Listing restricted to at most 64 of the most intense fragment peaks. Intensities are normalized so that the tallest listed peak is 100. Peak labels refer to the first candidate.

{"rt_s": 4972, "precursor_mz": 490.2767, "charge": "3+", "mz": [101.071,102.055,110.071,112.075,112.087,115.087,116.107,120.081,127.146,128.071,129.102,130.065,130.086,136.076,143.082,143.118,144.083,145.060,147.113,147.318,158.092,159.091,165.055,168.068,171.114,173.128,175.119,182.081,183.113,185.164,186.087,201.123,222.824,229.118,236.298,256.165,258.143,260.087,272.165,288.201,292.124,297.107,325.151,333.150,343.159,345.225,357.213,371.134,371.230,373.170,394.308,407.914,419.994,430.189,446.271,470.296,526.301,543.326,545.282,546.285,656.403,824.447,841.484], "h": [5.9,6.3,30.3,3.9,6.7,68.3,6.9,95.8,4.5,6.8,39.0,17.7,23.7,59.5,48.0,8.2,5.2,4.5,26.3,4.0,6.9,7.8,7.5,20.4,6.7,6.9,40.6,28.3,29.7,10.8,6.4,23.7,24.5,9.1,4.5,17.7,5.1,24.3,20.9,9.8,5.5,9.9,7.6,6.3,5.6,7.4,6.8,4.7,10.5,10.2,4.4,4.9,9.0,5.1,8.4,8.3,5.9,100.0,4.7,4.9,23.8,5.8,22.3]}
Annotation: Q immonium (101.071), R-NH3 immonium (112.087), a1 (115.087), b1 (143.082), y1-NH3 (158.092), y1 (175.119), b2 (256.165), internal-LSG (258.143), internal-SGD (260.087), y5++ (272.165), y2 (288.201), internal-GDLG (343.159), y3 (345.225), internal-LSGD (373.170), y4 (446.271), y5-NH3 (526.301), y5 (543.326), y6 (656.403), y8-NH3 (824.447), y8 (841.484)
First choice: (carb)-VLSGDLGQLPTGIR - 0.99
Chemical formula: C63H109N19O21 | Calculated mass: 1467.8045 Da | Mass error: +2.5 ppm | Taxon: Homo sapiens | Precursor neutral mass: 1467.808 Da | Order not fixed by the main ion series: S3-L6, G7-Q8

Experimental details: This one is from Homo sapiens. Sample details: material: liver tissue; method: LC-MS/MS, Q Exactive HF. Proteins were subjected to digestion with trypsin. Peptides were fragmented with HCD.